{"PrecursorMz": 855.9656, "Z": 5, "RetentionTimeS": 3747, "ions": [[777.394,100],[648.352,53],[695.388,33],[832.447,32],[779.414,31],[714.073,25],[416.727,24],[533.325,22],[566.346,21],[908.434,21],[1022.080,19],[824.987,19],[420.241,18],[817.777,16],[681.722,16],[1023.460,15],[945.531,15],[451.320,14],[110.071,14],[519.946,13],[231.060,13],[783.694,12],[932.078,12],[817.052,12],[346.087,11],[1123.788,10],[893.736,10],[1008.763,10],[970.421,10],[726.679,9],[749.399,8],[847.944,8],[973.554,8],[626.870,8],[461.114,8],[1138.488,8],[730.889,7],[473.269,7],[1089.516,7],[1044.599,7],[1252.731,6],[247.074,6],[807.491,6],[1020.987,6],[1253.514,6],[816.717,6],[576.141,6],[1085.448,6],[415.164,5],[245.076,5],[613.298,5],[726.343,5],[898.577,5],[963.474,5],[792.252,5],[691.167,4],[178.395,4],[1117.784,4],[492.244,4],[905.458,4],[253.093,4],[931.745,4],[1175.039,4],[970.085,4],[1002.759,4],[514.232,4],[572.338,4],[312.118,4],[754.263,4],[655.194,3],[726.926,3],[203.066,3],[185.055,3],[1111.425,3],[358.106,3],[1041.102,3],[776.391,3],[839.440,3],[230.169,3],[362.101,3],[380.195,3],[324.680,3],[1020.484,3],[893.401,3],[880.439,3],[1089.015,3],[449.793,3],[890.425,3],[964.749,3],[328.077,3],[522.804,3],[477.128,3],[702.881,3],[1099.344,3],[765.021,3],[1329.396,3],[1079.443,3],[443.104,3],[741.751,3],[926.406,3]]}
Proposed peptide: (tmtpro)-DLDEMDDDDDDDDVGDHDDDHPGMEVVLHEDK(tmtpro)
Conf.: very strong
Other contenders: n/a
Modified residues: a TMTpro tag on the N-terminus and a TMTpro tag on K32; Molecular formula: C161[13C]14H261N41[15N]4O75S2; Calculated monoisotopic mass: 4274.7785 Da; Mass error: +3.1 ppm; Explained intensity: 71%; Backbone bonds with an ion: 26 of 31; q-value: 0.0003; Protein's organism: Homo sapiens; Neutral mass: 4274.792 Da; Residues the ladder does not order: G15-D16, G23-E25
Identified fragments:
| m/z | ion |
|---|---|
| 451.32 | y1 |
| 566.35 | y2 |
| 695.39 | y3 |
| 832.45 | y4 |
| 416.73 | y4^2+ |
| 945.53 | y5 |
| 473.27 | y5^2+ |
| 1044.60 | y6 |
| 522.80 | y6^2+ |
| 572.34 | y7^2+ |
| 730.89 | y10^2+ |
| 779.41 | y11^2+ |
| 519.95 | y11^3+ |
| 847.94 | y12^2+ |
| 905.46 | y13^2+ |
| 1020.48 | y15^2+ |
| 1089.02 | y16^2+ |
| 726.34 | y16^3+ |
| 1175.04 | y18^2+ |
| 783.69 | y18^3+ |
| 816.72 | y19^3+ |
| 893.40 | y21^3+ |
| 931.75 | y22^3+ |
| 970.09 | y23^3+ |
| 420.24 | b1 |
| 533.33 | b2 |
| 648.35 | b3 |
| 777.39 | b4 |
| 908.43 | b5 |
| 1023.46 | b6 |
| 1138.49 | b7 |
| 1253.51 | b8 |
| 890.43 | b5-18 |
| 749.40 | a4 |
| 880.44 | a5 |
| 203.07 | DD-28 internal |
| 231.06 | DD internal |
| 245.08 | DE internal |
| 247.07 | MD internal |
| 253.09 | DH internal |
| 346.09 | DDD internal |
| 362.10 | MDD internal |
| 380.20 | LHE internal |
| 415.16 | PGME internal |
| 461.11 | DDDD internal |
| 477.13 | MDDD internal |
| 514.23 | PGMEV internal |
| 613.30 | PGMEVV internal |
| 110.07 | imm(H) |
| 726.68 | y16^3+ isotope |
| 817.05 | y19^3+ isotope |
| 932.08 | y22^3+ isotope |
| 970.42 | y23^3+ isotope |
| 1020.99 | y15^2+ isotope |
| 1089.52 | y16^2+ isotope |

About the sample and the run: Source organism: Homo sapiens. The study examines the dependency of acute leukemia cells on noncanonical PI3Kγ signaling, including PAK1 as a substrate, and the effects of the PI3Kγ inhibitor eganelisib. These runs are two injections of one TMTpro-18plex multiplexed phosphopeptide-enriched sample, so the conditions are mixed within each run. Proteins were subjected to digestion with trypsin. Instrument: Orbitrap Fusion Lumos (fragmentation by HCD).